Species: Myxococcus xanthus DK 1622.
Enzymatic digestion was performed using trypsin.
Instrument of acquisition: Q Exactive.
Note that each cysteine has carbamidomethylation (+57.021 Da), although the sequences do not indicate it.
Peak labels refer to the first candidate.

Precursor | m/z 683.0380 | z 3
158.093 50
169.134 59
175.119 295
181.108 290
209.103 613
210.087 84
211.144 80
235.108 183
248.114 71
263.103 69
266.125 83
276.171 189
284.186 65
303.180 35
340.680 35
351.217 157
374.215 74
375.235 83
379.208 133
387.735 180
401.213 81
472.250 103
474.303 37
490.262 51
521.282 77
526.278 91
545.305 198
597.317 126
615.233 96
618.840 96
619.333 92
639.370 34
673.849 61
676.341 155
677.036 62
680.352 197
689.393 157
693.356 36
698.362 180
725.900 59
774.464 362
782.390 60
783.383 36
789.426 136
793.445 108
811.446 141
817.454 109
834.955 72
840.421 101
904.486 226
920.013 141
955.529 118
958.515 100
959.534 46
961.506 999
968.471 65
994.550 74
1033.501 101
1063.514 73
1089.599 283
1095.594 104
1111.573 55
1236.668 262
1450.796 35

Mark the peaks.
175.119: y1 | 375.235: y3 | 474.303: y4 | 689.393: y6 | 817.454: y7 | 904.486: y8 | 961.506: y9 | 1089.599: y10 | 545.305: y10^2 | 1236.668: y11 | 618.840: y11^2 | 1450.796: y13 | 725.900: y13^2 | 834.955: y15^2 | 920.013: y17^2 | 955.529: y18^2 | 209.103: b2 | 266.125: b3 | 379.208: b4 | 526.278: b5 | 597.317: b6 | 698.362: b7 | 811.446: b8 | 958.515: b9 | 158.093: y1-NH3 | 472.250: y9-H2O^2 | 248.114: b3-H2O | 680.352: b7-H2O | 340.680: b7-H2O^2 | 181.108: a2 | 677.036: parent-H2O^3 | 276.171: int(FK) | 401.213: int(KGSQ)

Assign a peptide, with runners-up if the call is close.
{"HAGIFATIFKGSQSQVTVR": "very high, 99%"}

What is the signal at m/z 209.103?
For m/z 209.103, the assignment is b2: the first 2 residues (HA), charge 1+.

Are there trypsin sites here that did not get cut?
Count: 1. Location: after K10.

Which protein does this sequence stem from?
DUF4440 domain-containing protein (MXAN_4269, Q1D4H9), residues 80 to 98.